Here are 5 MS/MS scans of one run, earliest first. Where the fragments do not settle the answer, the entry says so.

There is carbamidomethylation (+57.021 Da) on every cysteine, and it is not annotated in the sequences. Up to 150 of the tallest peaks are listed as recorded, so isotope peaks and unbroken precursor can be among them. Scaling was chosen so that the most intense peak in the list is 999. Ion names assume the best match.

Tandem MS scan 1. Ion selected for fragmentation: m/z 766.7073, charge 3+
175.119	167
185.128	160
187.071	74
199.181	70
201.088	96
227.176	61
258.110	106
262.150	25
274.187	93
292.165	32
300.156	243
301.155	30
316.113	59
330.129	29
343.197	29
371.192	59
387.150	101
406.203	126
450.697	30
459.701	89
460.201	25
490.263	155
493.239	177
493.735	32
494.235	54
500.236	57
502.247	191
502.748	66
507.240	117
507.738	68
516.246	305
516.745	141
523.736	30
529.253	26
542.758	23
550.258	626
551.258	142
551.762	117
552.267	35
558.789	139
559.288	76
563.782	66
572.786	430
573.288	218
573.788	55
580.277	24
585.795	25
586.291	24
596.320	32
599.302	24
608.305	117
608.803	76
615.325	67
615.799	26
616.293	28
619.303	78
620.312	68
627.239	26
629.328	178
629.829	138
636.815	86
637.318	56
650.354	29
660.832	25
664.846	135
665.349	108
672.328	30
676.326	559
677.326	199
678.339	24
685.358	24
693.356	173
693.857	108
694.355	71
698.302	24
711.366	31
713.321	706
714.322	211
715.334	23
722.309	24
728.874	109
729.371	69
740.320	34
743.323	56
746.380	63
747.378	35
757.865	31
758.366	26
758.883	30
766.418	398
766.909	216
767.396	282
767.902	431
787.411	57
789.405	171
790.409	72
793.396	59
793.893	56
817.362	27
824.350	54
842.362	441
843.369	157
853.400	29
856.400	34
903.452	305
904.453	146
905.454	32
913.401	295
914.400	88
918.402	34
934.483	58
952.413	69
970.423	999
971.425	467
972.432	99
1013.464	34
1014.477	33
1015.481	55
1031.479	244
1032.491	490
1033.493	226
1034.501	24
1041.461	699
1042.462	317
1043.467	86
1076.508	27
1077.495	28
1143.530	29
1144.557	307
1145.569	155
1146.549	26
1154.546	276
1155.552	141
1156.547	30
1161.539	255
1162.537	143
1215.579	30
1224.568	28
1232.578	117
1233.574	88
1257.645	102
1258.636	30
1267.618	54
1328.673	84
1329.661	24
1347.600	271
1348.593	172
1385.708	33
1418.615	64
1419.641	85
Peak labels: none made
Call: unidentified

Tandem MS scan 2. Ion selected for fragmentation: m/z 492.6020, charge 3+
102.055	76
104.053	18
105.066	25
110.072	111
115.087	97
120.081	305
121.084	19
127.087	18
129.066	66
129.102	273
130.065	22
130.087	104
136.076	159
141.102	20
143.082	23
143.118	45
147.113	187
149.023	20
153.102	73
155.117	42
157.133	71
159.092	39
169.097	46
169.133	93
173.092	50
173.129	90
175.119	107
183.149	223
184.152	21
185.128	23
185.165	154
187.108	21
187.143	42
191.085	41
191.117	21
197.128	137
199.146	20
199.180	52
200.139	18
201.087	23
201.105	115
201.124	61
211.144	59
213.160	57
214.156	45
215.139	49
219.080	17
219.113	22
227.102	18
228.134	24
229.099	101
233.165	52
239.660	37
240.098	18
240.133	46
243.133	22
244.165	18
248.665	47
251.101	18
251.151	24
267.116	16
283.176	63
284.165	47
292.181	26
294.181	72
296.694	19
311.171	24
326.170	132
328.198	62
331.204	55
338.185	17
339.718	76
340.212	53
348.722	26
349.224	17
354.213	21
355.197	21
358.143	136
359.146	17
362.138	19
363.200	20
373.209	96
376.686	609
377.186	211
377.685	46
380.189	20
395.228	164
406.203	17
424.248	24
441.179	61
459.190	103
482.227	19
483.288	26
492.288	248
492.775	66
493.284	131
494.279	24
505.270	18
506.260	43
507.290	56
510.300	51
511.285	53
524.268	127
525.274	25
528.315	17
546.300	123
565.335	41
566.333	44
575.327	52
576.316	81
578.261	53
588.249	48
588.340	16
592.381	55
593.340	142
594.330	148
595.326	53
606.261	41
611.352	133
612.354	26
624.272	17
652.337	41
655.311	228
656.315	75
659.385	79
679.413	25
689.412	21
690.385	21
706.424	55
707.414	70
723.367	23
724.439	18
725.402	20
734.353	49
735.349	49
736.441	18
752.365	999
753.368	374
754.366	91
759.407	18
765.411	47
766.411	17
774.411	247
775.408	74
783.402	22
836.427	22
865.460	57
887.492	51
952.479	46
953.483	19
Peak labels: y1 (147.113), y2 (294.181), y4 (524.268), y5 (655.311), y6 (752.365), y6++ (376.686), y8 (952.479), b3 (328.198), b6 (611.352), b7 (724.439), y1-H2O (129.102), y1-NH3 (130.087), y3-H2O (363.200), y4-H2O (506.260), y6-H2O (734.353), b2-NH3 (240.133), b2-H2O++ (120.081), b3-NH3 (311.171), b5-NH3 (507.290), b6-H2O (593.340), b6-NH3 (594.330), b7-H2O (706.424), b7-NH3 (707.414), int AP-CO (141.102), int AP (169.097), int PV-CO (169.133), int SL-CO (173.129), int LP-CO (183.149), int VS (187.108), int PV (197.128), int KA (200.139), int PM-CO (201.105), int SL (201.124), int LP (211.144), int PM (229.099), int APVS (355.197), int ME(+14.02)S (362.138), int PME(+14.02)S (459.190), int PME(+14.02)SF (606.261), imm. M (104.053), int LP-CO 13C (184.152), y6++ 13C (377.186), y6++ 13C2 (377.685), y4 13C (525.274), b6 13C (612.354), y5 13C (656.315), y6 13C (753.368), y6 13C2 (754.366), y8 13C (953.483)
Call: QKAPVSLPME(+14.02)SFK (prob. 40%) / other (prob. 60%)

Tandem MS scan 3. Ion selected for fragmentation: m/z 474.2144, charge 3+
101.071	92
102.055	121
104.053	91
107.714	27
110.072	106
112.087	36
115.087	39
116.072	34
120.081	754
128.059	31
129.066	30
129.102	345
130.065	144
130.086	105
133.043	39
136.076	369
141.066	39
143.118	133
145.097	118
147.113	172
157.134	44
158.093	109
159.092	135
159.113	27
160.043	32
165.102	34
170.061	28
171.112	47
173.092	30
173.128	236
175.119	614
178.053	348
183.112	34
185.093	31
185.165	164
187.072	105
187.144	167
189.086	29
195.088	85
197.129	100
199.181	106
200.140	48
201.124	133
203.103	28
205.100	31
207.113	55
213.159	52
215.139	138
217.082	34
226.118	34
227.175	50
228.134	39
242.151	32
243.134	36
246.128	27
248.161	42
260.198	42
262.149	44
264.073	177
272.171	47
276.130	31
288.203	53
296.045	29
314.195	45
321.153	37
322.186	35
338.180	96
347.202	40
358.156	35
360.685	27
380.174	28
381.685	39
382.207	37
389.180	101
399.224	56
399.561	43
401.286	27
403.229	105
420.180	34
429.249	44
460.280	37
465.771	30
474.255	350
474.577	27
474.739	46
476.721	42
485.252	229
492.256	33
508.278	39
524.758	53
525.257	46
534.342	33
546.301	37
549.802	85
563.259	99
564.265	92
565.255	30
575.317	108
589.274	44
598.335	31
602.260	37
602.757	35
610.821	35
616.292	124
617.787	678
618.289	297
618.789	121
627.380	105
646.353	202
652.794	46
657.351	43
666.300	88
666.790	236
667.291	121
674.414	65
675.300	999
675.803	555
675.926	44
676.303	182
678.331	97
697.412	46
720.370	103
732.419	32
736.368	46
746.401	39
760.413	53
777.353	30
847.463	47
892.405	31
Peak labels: none made
Call: unassigned

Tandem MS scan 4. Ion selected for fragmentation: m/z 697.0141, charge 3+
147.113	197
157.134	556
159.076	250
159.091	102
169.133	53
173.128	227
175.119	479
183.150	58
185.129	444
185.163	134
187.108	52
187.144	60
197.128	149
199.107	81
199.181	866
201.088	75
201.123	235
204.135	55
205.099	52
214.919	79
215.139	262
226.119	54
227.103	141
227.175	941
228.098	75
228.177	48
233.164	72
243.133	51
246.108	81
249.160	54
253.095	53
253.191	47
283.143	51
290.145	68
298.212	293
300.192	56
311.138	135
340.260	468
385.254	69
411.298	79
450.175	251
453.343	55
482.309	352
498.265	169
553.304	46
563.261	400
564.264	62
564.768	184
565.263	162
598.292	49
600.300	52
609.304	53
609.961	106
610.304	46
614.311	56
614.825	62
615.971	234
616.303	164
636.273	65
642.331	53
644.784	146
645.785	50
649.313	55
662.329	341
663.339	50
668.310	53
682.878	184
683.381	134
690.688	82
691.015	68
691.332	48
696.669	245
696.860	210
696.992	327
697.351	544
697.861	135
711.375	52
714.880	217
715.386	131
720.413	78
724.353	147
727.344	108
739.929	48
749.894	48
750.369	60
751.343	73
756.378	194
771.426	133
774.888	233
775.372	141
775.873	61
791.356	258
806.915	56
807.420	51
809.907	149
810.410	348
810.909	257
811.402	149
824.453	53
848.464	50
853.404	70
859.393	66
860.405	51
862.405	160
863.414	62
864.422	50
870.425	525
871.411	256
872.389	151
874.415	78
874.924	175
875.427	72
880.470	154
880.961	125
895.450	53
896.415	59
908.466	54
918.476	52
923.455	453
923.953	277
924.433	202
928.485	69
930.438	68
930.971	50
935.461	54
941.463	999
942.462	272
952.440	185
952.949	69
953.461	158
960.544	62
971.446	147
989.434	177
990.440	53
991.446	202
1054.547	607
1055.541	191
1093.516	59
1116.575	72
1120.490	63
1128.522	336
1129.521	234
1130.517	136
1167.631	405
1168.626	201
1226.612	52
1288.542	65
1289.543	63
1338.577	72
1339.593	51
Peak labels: y1 (175.119), y2 (290.145), y3 (450.175), y4 (563.261), y5 (662.329), y6 (791.356), y7 (862.405), y8 (991.446), y9 (1120.490), y11 (1338.577), y16++ (952.440), b2 (185.129), b3 (298.212), b4 (411.298), b11 (1226.612), b12++ (649.313), a2 (157.134), y4 13C (564.264), y7 13C (863.414), y7 13C2 (864.422), y16++ 13C (952.949)
Call: AIILTTHSMEEAEVLCDR picked at isotope +1 (prob. 90%)

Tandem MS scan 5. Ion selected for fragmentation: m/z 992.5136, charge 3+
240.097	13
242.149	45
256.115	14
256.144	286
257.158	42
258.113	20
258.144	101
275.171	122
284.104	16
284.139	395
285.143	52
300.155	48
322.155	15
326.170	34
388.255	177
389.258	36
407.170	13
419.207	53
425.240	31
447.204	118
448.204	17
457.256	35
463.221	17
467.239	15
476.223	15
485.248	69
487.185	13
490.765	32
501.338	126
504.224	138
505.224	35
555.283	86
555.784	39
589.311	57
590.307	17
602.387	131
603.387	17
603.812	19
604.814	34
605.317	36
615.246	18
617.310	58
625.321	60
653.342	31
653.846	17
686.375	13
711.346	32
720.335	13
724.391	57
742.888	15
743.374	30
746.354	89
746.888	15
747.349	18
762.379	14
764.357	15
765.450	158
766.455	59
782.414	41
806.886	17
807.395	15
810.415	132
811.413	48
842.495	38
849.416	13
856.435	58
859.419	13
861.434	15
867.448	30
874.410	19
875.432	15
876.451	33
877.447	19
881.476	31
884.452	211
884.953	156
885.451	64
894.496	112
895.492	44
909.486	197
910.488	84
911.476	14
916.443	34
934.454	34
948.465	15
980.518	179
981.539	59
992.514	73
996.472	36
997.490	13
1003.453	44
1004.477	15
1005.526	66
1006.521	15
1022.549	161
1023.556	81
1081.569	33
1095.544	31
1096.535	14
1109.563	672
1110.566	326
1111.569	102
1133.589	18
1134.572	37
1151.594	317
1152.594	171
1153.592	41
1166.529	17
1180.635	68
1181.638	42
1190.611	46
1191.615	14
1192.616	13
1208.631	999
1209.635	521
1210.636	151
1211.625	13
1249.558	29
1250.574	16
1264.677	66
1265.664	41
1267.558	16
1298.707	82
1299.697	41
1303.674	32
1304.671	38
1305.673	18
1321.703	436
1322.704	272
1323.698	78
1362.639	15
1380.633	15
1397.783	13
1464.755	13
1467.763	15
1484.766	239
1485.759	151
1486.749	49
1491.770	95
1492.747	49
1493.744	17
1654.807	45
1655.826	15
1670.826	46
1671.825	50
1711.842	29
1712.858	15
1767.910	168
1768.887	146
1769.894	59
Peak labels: none made
Call: no peptide assigned

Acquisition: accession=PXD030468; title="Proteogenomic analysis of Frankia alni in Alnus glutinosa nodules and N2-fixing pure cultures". Proteogenomic comparison of the nitrogen-fixing actinobacterium Frankia alni in symbiosis (Alnus glutinosa root nodules, 21 days after inoculation) with nitrogen-replete pure cultures grown on propionate and ammonium. Proteins were quantified by spectral counting to find those more or less abundant in nodules. Sample conditions: organism: Frankia alni; strain: ACN14a. Digested with trypsin. These spectra were measured on Q Exactive HF.